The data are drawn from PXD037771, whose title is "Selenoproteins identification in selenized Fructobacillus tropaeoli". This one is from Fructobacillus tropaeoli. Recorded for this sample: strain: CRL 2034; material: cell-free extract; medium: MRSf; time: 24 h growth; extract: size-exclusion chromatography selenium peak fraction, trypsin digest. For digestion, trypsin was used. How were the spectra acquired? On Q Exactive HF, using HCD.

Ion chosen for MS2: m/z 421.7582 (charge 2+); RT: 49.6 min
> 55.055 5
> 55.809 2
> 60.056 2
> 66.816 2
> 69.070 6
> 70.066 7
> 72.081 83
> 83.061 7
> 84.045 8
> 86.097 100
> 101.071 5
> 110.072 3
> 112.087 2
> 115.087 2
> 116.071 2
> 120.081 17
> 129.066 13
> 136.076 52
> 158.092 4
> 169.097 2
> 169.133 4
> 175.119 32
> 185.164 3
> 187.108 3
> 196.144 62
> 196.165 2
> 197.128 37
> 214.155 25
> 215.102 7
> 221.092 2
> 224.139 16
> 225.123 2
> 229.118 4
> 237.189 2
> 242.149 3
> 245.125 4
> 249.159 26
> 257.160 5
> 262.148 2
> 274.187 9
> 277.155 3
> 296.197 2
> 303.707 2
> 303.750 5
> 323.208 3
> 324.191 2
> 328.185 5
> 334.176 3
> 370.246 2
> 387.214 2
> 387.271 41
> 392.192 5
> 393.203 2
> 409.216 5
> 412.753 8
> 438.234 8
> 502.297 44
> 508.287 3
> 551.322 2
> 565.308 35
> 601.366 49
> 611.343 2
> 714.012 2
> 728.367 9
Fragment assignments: y1 = 175.12, y2 = 274.19, y3 = 387.27, y4 = 502.30, y5 = 601.37, b2 = 242.15, y1-NH3 = 158.09, y2-NH3 = 257.16, y3-NH3 = 370.25, b2-H2O = 224.14, b2-NH3 = 225.12, b3-H2O = 323.21, b3-NH3 = 324.19, b4-H2O = 438.23, b5-H2O = 551.32, a1 = 101.07, a2 = 214.16, prec-H2O++ = 412.75, internal VD-CO = 187.11, internal VD = 215.10, internal DL = 229.12, internal IVD = 328.19, immonium V = 72.08, immonium Q-NH3 = 84.05, immonium L/I = 86.10, immonium R-NH3 = 112.09
Top candidate: QIVDLVR, 0.99
Monoisotopic mass: 841.5022 Da
Explained intensity: 58%
Cleavages seen: 5 of 6
Measured neutral mass: 841.502 Da
Order taken from the database: Q1-I2